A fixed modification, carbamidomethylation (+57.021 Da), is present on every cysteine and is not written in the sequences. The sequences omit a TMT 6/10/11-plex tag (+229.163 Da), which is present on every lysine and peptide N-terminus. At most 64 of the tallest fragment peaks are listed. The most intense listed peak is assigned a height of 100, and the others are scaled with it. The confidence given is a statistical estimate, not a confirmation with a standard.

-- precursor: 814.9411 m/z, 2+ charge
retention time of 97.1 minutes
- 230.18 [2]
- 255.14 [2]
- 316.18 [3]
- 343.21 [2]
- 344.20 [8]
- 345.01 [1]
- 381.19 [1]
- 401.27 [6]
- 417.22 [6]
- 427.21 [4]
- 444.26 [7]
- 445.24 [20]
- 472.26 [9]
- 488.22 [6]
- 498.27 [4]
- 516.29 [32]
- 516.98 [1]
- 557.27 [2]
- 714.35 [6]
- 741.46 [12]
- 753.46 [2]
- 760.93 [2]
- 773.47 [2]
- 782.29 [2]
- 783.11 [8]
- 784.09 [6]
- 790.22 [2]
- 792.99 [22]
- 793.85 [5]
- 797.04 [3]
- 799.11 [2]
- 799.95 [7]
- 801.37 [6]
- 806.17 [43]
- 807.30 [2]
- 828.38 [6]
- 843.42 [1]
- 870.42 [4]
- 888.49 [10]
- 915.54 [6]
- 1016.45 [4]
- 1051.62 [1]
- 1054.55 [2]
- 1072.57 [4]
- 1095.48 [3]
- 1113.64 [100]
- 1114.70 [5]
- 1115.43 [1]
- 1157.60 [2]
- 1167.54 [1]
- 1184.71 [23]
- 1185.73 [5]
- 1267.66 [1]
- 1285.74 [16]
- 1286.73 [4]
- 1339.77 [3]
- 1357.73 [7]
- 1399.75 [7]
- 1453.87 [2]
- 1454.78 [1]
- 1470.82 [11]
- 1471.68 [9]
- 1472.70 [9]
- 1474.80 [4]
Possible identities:
#1 NTAPTSSPSITAPR: 0.99
PTMs: only the fixed ones | Bond coverage: 11 of 13 | Protein: Fetuin-B (Fetub, Q9QX79) | Taxon: Rattus norvegicus | Measured neutral mass: 1627.868 Da | Stretches of unproven order: P8-S9, P13-R14
Identified fragments: y3 (343.21), y4 (444.26), y7 (741.46), y8 (828.38), y9 (915.54), y10 (1016.45), y11 (1113.64), y12 (1184.71), y13 (1285.74), b1 (344.20), b2 (445.24), b3 (516.29), b5 (714.35), b6 (801.37), b7 (888.49), b9 (1072.57), b11 (1286.73), b12 (1357.73), y13-18 (1267.66), b3-18 (498.27), b7-18 (870.42), b9-18 (1054.55), b12-18 (1339.77), a1 (316.18), a2 (417.22), a3 (488.22), a6 (773.47), prec-18^2+ (806.17), y11 iso1 (1114.70)

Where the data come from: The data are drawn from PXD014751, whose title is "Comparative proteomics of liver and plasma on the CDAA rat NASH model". Sample organism: Rattus norvegicus. Experimental condition: strain: Han Wistar (RjHan:WI); time: 12 weeks on diet; diet: CDAA and CSAA animals mixed in one TMT plex. Peptides were produced with trypsin as the protease. Spectra from Orbitrap Fusion Lumos, fragmentation method CID. Fragment m/z values are accurate only to about 0.5.